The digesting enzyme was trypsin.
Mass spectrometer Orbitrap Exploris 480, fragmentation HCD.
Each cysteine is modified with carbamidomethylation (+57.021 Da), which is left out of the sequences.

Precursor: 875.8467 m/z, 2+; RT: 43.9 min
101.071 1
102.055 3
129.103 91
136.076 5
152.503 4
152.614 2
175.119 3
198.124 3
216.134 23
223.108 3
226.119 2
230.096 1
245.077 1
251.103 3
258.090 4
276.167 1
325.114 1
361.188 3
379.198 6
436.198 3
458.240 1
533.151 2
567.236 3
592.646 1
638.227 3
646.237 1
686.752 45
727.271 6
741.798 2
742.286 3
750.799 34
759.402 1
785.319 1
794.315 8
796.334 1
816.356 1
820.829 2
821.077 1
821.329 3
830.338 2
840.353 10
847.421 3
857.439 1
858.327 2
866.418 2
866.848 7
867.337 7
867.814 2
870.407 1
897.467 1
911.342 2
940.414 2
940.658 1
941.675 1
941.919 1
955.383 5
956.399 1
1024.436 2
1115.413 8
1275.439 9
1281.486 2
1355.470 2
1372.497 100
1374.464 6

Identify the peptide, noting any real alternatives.
YSKPCCDLCMCTR
Match confidence: 0.99

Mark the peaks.
- imm. Y, 136.08
- y1, 175.12
- int(SK-H2O), 198.12
- int(SK), 216.13
- a2, 223.11
- int(PC-CO), 230.10
- b2, 251.10
- int(PC), 258.09
- y2, 276.17
- b3-H2O, 361.19
- b3, 379.20
- y3, 436.20
- b4-H2O, 458.24
- int(PCCD), 533.15
- y4, 567.24
- y9^2+, 638.23
- int(PCCDL), 646.24
- y10^2+, 686.75
- y5, 727.27
- y11-H2O^2+, 741.80
- y11-NH3^2+, 742.29
- y11^2+, 750.80
- y12^2+, 794.32
- y6, 840.35
- prec-H2O^2+, 866.85
- prec-NH3^2+, 867.34
- b7, 911.34
- y7, 955.38
- y8, 1115.41
- y9, 1275.44
- y10-NH3, 1355.47
- y10, 1372.50

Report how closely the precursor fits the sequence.
Calc. m/z 875.8455, error +1.3 ppm.

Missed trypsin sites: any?
None.